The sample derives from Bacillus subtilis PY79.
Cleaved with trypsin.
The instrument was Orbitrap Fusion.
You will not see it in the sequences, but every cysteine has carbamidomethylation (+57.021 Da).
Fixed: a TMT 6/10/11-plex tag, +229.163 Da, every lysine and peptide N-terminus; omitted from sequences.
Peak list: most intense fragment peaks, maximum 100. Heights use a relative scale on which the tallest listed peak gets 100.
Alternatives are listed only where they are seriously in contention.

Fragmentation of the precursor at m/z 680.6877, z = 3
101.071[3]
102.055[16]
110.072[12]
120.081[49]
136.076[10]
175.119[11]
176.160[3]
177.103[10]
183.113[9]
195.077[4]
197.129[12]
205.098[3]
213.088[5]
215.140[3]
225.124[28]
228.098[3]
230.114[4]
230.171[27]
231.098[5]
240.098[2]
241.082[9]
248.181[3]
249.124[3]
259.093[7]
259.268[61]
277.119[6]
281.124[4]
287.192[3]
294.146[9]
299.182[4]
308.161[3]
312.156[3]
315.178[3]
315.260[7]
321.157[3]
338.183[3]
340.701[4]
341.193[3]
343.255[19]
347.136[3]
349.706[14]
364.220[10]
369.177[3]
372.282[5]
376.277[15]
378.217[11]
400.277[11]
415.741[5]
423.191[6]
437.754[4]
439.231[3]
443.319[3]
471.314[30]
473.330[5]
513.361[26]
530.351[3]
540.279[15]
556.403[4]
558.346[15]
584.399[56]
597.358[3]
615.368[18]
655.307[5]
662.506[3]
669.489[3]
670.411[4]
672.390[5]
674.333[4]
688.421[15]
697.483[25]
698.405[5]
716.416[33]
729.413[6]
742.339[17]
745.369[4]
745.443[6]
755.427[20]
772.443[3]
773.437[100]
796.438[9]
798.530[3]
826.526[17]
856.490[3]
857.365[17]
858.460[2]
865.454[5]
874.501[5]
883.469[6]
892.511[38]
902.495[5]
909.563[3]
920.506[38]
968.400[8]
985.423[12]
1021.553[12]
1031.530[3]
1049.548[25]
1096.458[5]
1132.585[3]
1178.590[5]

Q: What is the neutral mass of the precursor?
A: With 1.00728 as the proton mass, (m/z − 1.00728) × 3 = 2039.041 Da.

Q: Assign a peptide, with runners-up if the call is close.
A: GILALETQQN[Deamidated]SDTTYR
Conf.: confident

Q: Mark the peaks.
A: {"b4": 584.399, "tag ion": 230.171, "b3": 513.361, "b5": 697.483, "y6": 742.339, "b6": 826.526, "y7": 857.365, "immonium E": 102.055, "y4": 540.279, "y8": 985.423, "b2": 400.277, "y1": 175.119, "immonium Y": 136.076, "y8-NH3": 968.400, "a2": 372.282, "y5": 655.307, "y9-NH3": 1096.458, "a4": 556.403, "y3": 439.231, "a5": 669.489, "immonium Q": 101.071, "b1": 287.192, "b7-H2O": 909.563, "y2": 338.183, "a6": 798.530, "y2-NH3": 321.157}

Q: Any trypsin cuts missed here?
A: Zero missed sites.